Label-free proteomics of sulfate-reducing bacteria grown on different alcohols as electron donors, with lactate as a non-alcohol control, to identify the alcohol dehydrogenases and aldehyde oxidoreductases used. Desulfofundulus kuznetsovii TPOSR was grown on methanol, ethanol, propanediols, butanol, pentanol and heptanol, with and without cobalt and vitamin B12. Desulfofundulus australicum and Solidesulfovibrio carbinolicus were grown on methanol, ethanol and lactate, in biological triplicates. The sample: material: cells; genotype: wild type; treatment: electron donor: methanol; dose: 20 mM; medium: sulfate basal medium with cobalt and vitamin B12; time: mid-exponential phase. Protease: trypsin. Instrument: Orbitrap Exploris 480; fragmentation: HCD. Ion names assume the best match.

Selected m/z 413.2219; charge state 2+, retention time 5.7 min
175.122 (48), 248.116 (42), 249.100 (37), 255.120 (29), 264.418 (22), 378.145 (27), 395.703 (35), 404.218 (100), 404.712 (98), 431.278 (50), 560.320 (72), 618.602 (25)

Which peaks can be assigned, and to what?
404.218 precursor-H2O++ | 404.712 precursor-NH3++ | 560.320 y5+ | 431.278 y4+ | 175.122 y1+ | 248.116 b2-H2O+ | 249.100 b2-NH3+ | 378.145 b3-NH3+

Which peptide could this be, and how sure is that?
QHEAGKR
Confidence: 0.95

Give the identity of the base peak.
The peak at m/z 404.218 is precursor-H2O++: the whole peptide after loss of water.